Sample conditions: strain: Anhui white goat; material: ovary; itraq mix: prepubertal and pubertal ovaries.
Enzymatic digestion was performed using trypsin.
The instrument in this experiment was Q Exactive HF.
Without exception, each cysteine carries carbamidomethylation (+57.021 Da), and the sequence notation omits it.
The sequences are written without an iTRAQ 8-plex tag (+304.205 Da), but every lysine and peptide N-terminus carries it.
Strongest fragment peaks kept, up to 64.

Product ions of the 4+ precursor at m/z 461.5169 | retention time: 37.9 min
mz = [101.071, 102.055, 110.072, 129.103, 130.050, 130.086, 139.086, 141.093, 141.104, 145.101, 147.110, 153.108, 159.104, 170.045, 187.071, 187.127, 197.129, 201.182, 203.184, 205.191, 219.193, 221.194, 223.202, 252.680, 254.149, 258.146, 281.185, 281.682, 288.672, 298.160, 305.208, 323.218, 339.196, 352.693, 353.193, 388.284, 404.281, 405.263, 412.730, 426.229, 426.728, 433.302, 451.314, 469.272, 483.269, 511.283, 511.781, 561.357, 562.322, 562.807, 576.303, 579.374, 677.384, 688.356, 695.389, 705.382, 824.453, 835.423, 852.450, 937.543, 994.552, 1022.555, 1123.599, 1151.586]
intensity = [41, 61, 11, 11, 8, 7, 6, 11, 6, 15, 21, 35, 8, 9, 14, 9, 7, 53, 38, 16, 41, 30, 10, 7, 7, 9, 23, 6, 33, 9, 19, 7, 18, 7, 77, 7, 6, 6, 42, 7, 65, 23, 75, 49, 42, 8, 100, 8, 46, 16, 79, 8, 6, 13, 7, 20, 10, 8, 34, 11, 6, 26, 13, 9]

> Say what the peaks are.
451.314 -> y1 +K, 579.374 -> y2 +Q, 288.672 -> b2^2 +RN[Deamidated], 705.382 -> b3 +E, 353.193 -> b3^2, 852.450 -> b4 +F, 426.728 -> b4^2, 483.269 -> b5^2 +L, 1022.555 -> b6 +G, 511.781 -> b6^2, 1151.586 -> b7 +E, 576.303 -> b7^2, 433.302 -> y1-H2O, 281.682 -> y2-NH3^2, 688.356 -> b3-NH3, 835.423 -> b4-NH3, 677.384 -> a3, 824.453 -> a4, 994.552 -> a6, 1123.599 -> a7, 187.071 -> internal-GE, 101.071 -> immonium Q, 102.055 -> immonium E

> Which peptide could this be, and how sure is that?
RN[Deamidated]EFLGELQK [99%]

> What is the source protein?
Septin 11 (SEPTIN11, A0A8C2QRR2), residues 406 to 415 (shared; other genes: 1).